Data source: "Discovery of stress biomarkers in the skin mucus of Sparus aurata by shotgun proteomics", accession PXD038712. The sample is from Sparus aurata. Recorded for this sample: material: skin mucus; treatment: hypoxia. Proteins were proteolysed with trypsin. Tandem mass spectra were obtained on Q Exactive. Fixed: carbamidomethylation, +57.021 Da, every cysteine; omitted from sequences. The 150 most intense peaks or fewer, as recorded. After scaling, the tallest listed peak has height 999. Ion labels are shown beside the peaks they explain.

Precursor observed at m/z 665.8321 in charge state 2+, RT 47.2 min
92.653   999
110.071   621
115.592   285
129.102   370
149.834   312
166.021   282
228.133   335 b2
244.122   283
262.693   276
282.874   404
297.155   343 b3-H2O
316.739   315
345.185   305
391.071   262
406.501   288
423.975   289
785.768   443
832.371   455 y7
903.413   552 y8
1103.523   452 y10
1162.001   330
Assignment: LNSLAEEAEQAR 0.90
Modifications: none
Formula: C54H91N17O22
Explained intensity: 26%
Backbone bonds with an ion: 3 of 11
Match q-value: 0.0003
Protein match: GRIP and coiled-coil domain containing 2 (GCC2, A0A671X7U7)
Residues: 717-728
Species: Sparus aurata
Observed mass: 1329.650 Da